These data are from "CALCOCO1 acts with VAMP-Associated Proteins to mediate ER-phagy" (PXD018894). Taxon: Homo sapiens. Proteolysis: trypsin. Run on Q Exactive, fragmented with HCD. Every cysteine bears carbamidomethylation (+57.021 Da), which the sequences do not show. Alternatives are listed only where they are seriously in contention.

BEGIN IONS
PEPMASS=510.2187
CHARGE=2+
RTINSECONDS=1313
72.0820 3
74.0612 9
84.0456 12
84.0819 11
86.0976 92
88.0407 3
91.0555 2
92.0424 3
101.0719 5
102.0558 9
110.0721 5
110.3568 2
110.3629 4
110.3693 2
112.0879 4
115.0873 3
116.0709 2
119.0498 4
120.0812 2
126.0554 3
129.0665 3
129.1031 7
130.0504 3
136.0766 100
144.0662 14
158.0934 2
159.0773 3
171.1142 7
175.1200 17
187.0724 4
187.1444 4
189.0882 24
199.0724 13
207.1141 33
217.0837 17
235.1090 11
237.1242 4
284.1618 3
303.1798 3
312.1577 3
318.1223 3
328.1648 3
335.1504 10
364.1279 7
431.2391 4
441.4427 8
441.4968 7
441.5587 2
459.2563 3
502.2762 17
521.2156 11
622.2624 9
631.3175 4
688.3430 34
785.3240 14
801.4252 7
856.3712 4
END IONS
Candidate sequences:
  YAYTGECR: 99%
Modified residues: only the fixed ones
Molecular formula: C43H62N12O15S
Monoisotopic mass: 1018.4178 Da
Error: +4.9 ppm
Share of listed intensity explained: 41%
Backbone bonds with an ion: 6 of 7
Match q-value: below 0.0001
From protein: DNA-directed RNA polymerase II subunit RPB2 (POLR2B, P30876)
Location: 215-222
Observed mass: 1018.423 Da
Order not shown by the fragments: G5-E6
Annotated peaks: [(74.0612, "Imm-T"), (84.0456, "Imm-E-18"), (102.0558, "Imm-E"), (112.0879, "Imm-R-17"), (136.0766, "Imm-Y"), (158.0934, "y1-17"), (175.1200, "y1"), (207.1141, "a2"), (235.1090, "b2"), (318.1223, "y2-17"), (335.1504, "y2"), (521.2156, "y4"), (622.2624, "y5"), (785.3240, "y6"), (856.3712, "y7")]